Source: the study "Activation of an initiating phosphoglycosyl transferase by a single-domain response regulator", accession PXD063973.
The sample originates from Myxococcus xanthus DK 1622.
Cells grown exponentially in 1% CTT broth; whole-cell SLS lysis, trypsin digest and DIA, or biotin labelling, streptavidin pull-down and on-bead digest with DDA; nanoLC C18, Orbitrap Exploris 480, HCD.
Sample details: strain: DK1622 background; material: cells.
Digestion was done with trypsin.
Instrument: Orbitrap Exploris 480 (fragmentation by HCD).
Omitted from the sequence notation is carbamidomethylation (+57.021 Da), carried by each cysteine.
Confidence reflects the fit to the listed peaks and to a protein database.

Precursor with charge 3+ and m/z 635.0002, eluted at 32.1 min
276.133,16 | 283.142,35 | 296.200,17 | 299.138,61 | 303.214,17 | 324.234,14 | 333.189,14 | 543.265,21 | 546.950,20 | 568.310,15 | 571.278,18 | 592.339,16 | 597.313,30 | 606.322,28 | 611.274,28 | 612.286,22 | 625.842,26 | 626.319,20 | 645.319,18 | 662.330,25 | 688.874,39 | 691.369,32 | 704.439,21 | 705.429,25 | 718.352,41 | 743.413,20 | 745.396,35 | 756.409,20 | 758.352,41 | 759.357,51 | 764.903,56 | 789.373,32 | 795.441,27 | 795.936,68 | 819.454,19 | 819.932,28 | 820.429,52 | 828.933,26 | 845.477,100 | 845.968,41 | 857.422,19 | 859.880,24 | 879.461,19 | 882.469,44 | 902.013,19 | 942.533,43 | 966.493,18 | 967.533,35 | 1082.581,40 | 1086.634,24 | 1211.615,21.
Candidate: FVQFGIESLSESYLKR [probable]
Elemental formula: C88H135N21O26
Error: -5.2 ppm
Share of listed intensity explained: 26%
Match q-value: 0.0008
Protein match: Radical SAM domain protein (MXAN_4600, Q1D3K5)
Position in protein: 379-394
Interpreted peaks: y2 (303.214) | y10-H2O^2 (597.313) | y10^2 (606.322) | y12^2 (691.369) | y13^2 (764.903) | y6 (795.441) | y14-H2O^2 (819.932) | y14-NH3^2 (820.429) | y14^2 (828.933) | y7 (882.469) | y9 (1082.581) | y10 (1211.615)